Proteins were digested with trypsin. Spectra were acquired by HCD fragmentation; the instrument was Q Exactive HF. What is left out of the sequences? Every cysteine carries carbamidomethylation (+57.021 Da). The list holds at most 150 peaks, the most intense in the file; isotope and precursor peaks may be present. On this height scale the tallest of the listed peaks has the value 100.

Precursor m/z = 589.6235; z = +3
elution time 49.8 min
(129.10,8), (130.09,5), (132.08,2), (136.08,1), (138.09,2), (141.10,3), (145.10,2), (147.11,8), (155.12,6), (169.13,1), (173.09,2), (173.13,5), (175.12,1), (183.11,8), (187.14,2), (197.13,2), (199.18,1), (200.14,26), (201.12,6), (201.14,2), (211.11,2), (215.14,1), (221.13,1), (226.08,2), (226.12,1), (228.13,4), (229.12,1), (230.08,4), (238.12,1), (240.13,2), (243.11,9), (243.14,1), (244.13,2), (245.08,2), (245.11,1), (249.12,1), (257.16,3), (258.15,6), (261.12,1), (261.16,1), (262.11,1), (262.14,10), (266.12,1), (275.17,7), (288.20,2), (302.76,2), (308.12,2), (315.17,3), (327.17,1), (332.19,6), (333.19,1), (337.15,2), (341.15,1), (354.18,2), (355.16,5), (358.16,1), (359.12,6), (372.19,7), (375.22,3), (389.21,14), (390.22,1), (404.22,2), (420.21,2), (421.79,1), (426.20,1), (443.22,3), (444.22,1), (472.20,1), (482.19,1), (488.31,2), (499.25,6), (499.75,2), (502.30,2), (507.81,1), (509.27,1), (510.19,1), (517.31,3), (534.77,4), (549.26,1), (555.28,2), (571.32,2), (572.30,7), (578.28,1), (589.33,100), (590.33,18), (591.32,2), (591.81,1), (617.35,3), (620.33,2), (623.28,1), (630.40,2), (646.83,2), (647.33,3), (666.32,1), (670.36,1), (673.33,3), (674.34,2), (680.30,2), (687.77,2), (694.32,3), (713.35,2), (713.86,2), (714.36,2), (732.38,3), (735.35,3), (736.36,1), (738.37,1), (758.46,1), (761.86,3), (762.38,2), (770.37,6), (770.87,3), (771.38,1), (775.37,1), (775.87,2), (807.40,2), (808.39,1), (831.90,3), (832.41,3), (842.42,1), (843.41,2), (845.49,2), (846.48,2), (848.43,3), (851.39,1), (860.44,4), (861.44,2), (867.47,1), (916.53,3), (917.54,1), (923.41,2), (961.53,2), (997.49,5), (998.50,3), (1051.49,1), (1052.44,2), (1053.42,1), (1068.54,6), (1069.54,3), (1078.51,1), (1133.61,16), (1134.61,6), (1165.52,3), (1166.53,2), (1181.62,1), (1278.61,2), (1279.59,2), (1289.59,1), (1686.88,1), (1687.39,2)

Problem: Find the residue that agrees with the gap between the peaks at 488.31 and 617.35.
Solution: Gap of 129.04 observed, consistent with residue mass 129.04 for glutamate (E).

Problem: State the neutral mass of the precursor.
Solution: 1765.849 Da; that is (m/z − 1.00728) times 3.

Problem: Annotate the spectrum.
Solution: 147.11 is y_1 +K | 262.14 is y_2 +N[Deamidated] | 375.22 is y_3 +I | 488.31 is y_4 +L | 617.35 is y_5 +E | 732.38 is y_6 +D | 860.44 is y_7 +Q | 997.49 is y_8 +H | 499.25 is y_8^2+ | 1068.54 is y_9 +A | 534.77 is y_9^2+ | 1181.62 is y_10 +I | 591.32 is y_10^2+ | 713.35 is y_12^2+ +DE | 228.13 is b_2 +NL | 770.37 is b_7 | 129.10 is y_1-H2O | 130.09 is y_1-NH3 | 244.13 is y_2-H2O | 245.11 is y_2-NH3 | 714.36 is y_6-H2O | 842.42 is y_7-H2O | 843.41 is y_7-NH3 | 1051.49 is y_9-NH3 | 646.83 is y_11-H2O^2+ | 647.33 is y_11-NH3^2+ | 761.86 is y_13-NH3^2+ | 211.11 is b_2-NH3 | 200.14 is a_2 | 358.16 is int DEI | 359.12 is int NDE | 472.20 is int LNDE | 510.19 is int HQDE | 201.14 is a_2 iso1 | 499.75 is y_8^2+ iso1 | 771.38 is b_7 iso1 | 861.44 is y_7 iso1 | 998.50 is y_8 iso1 | 1069.54 is y_9 iso1

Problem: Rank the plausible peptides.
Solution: NLNDEIAHQDELIN[Deamidated]K [0.99]